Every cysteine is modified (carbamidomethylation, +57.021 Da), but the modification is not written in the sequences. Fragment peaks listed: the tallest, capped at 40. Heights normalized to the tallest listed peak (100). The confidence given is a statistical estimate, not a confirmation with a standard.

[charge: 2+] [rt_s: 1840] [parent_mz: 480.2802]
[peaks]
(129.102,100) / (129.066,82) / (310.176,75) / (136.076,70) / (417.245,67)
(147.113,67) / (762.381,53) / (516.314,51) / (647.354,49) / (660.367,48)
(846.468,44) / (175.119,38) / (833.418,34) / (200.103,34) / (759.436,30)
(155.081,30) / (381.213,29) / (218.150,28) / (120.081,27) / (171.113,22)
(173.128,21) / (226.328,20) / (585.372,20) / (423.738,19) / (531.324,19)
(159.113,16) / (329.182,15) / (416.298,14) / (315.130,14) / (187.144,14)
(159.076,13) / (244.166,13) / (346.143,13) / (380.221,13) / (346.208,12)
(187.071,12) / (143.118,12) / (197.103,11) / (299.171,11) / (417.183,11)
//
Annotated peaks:
ion	m/z
a2	173.128
y1	175.119
y6++	380.221
y3	416.298
y7++	423.738
y4	531.324
y5	660.367
y6	759.436
y7	846.468
Interpretation: LSVEDKIR
Probability: 99%
Formula: C41H74N12O14 | Theoretical neutral mass: 958.5447 Da | Intensity explained: 19% | Bonds covered: 6 of 7 | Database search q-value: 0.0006 | Observed mass: 958.546 Da | Order not shown by the fragments: K6-I7
Another precursor seems to contribute: GAADMVAQAK (2+), giving b2 129.066, y1 147.113, b3 200.103, y2 218.150, b4 315.130, y3 346.208, y4 417.245, y5 516.314, y6 647.354, y7 762.381, y8 833.418

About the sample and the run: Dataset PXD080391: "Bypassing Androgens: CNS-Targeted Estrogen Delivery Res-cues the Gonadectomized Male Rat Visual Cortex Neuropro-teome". Sample from Rattus norvegicus. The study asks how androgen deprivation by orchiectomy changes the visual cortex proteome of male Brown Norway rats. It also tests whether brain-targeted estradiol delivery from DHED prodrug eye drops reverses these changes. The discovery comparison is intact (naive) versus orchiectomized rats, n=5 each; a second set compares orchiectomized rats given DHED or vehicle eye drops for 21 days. The sample: strain: Brown Norway; material: visual cortex; treatment: orchiectomy. Cleaved with trypsin. The instrument in this experiment was Orbitrap Exploris 480.